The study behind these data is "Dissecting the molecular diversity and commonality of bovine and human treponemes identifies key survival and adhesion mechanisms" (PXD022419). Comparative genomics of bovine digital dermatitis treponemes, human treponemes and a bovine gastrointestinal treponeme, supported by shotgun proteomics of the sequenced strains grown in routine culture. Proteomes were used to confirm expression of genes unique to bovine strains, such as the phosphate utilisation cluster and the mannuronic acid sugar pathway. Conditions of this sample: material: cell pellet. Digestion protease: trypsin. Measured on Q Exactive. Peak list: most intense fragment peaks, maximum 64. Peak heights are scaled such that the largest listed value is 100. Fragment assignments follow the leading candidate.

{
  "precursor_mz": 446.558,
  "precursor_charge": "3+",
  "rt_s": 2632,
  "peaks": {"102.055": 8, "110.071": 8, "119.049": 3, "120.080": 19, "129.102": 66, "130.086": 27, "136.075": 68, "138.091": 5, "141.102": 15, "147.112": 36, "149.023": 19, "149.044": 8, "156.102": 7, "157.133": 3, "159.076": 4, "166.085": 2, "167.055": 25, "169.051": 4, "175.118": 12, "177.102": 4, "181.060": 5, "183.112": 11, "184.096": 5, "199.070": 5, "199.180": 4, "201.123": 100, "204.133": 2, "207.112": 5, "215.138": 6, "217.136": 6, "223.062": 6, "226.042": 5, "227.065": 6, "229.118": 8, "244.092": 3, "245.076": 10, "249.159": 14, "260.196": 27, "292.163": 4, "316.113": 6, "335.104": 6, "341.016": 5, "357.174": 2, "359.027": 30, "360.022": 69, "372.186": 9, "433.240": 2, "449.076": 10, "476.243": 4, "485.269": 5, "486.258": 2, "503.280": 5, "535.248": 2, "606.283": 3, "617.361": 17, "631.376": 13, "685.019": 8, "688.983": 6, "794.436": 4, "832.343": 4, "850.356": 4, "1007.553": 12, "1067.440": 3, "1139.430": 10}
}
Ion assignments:
y(1): 147.112
y(2): 260.196
y(4): 503.280
y(5): 631.376
y(6): 794.436
y(7)^2+: 433.240
b(2): 229.118
y(1)-H2O: 129.102
y(1)-NH3: 130.086
y(4)-H2O: 485.269
y(4)-NH3: 486.258
a(2): 201.123
int EDA: 316.113
int QDL: 357.174
int KQD: 372.186
int YKQD: 535.248
E immonium: 102.055
Y immonium: 136.075
Peptide: DLEDAYKQDLK 0.99
PTMs: none
Monoisotopic mass: 1336.6511 Da
Intensity explained: 48%
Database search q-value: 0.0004
Source protein: Uncharacterized protein (HMPREF9195_00429, A0AA87NTM1)
Protein positions: 507-517
Observed mass: 1336.652 Da
Order not shown by the fragments: D1-L2, E3-D4, Q8-D9